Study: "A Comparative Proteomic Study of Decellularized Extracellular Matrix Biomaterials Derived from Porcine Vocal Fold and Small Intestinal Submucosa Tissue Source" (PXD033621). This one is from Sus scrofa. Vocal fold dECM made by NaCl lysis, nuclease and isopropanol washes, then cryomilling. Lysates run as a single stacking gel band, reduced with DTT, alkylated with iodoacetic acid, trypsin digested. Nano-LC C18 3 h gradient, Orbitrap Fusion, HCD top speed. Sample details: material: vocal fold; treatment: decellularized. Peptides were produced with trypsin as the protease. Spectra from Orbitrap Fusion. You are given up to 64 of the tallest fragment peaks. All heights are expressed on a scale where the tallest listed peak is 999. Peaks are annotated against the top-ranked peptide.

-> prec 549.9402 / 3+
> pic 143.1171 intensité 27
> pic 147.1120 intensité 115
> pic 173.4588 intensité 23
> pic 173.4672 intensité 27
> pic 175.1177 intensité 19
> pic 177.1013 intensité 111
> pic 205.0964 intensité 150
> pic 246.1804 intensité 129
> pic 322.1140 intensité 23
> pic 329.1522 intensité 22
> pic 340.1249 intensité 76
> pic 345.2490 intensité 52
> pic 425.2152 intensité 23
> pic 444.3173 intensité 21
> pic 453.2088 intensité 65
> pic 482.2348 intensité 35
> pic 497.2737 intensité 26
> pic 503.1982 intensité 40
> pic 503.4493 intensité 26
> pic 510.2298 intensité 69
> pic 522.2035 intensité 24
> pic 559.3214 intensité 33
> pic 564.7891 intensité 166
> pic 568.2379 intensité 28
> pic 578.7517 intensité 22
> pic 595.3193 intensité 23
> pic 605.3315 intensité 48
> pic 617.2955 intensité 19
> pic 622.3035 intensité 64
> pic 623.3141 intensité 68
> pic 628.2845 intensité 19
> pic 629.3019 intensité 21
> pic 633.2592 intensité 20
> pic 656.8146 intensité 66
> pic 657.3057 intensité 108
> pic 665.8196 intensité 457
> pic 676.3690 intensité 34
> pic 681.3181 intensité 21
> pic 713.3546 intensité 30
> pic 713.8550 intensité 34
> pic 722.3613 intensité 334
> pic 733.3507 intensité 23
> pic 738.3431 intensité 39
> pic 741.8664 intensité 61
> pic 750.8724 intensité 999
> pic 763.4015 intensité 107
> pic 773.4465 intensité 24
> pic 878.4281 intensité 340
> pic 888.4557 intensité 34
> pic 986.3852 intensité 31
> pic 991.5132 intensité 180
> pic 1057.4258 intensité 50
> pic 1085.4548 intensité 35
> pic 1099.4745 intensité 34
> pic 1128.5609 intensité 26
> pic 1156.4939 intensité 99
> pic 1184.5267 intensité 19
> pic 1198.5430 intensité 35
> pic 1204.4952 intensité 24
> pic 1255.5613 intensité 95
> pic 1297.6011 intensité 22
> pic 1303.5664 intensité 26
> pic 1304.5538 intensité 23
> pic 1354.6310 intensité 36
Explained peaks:
750.87	y14++
665.82	y12++
878.43	y8
722.36	y13++
991.51	y9
564.79	y10++
205.10	b2
246.18	y2
147.11	y1
177.10	a2
657.31	b6
763.40	y7
340.12	internal SDH
656.81	y12-H2O++
453.21	internal ISDH
622.30	y11++
741.87	y14-H2O++
345.25	y3
605.33	y5
676.37	y6
713.86	y13-NH3++
713.35	y13-H2O++
1128.56	y10
1303.57	b12
1204.50	b11
322.11	internal SDH-H2O
329.15	b6++
444.32	y4
629.30	a6
Sequence: FGISDHIDSAC(cm)VVVK (confident)
Chemical formula: C72H114N18O24S
Explained intensity: 77%
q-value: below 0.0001
Measured neutral mass: 1646.799 Da